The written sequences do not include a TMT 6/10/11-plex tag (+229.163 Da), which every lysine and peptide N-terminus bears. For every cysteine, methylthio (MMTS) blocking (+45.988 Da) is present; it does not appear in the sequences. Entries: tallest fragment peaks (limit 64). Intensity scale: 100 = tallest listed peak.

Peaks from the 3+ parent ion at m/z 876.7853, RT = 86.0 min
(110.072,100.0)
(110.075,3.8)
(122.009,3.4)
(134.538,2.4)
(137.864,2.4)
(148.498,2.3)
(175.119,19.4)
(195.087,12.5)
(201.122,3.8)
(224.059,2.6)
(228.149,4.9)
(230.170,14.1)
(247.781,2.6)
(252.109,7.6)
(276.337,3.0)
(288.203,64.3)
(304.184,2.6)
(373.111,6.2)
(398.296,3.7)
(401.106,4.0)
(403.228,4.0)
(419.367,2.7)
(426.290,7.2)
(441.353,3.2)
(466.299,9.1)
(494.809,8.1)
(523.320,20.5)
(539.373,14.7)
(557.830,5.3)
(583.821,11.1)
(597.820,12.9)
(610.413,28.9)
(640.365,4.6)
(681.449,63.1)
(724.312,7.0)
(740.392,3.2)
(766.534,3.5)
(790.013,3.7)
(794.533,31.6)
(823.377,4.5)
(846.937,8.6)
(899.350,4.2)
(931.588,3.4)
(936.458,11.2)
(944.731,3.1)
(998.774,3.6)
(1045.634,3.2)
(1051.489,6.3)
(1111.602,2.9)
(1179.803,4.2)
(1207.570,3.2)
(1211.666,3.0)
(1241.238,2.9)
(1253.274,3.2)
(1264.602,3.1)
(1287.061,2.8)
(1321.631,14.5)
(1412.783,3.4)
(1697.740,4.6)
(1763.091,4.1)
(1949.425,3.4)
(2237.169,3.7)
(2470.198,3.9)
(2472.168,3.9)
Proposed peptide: PVIAAIHGGCIGGGVDLVTACDIR, 99%
Intensity explained: 80% | Bond coverage: 19 of 23 | Protein match: Heteroous nuclear ribonucleoprotein L (HNRNPL, G1U3I5)
Fragment assignments:
immonium H 110.072
y2 288.203
b5 681.449
b6 794.533
b4 610.413
b9 2+ 523.320
y1 175.119
b3 539.373
y13 1321.631
whole tag 230.170
b10 2+ 597.820
int(HG) 195.087
y8 936.458
b7 2+ 466.299
b16 2+ 846.937
b8 2+ 494.809
int(HGG) 252.109
b2 426.290
y6 724.312
y9 1051.489
y17 1697.740
y7 823.377
y3 403.228
int(HGGC) 401.106
int(VT) 201.122
a2 398.296
a6 766.534
b7 931.588
y11 1207.570
b9 1045.634
y12 1264.602

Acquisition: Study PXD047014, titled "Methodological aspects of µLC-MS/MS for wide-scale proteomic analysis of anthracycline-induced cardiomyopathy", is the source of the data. Species of origin: Oryctolagus cuniculus. Recorded for this sample: strain: New Zealand White; material: left ventricular myocardium; tmt channels: daunorubicin-treated and saline control, 3 animals each. Proteolysis: trypsin. Fragment spectra were generated by HCD and measured on Q Exactive.